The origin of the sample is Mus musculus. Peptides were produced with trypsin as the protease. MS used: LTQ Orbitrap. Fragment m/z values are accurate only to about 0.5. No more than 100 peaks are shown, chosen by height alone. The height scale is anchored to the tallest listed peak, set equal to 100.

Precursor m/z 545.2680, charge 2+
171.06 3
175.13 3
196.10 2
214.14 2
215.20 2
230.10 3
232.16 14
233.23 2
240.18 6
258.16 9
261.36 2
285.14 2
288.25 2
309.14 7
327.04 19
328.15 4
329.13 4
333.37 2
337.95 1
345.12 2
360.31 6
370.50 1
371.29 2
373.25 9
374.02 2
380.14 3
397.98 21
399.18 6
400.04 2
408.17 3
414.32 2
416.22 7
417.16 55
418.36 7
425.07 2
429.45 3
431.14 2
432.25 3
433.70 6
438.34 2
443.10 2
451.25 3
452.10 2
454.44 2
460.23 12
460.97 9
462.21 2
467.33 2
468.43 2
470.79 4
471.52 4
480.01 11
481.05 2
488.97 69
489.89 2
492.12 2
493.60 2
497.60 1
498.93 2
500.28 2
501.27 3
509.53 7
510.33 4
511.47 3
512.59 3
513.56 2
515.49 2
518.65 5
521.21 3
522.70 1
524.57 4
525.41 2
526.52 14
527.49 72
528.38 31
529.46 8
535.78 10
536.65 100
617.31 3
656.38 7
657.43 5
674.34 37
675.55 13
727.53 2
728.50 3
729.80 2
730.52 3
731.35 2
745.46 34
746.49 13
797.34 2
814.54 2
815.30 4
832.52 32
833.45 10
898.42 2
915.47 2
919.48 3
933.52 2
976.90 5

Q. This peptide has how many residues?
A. It has 11 residues.

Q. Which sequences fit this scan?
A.
#1 [Acetyl]-AGSSAEQGKGR 0.99

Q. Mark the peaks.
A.
171.06	b2
175.13	y1
214.14	y2-H2O
230.10	a3
232.16	y2
240.18	b3-H2O
258.16	b3
327.04	b4-H2O
345.12	b4
360.31	y3
373.25	y7²⁺
416.22	b5
417.16	y4
418.36	y4 isotope
460.23	y9²⁺
480.01	y10-H2O²⁺
488.97	y10²⁺
536.65	precursor-H2O²⁺
674.34	y6
728.50	y7-NH3
745.46	y7
746.49	y7 isotope
814.54	y8-H2O
832.52	y8
833.45	y8 isotope
919.48	y9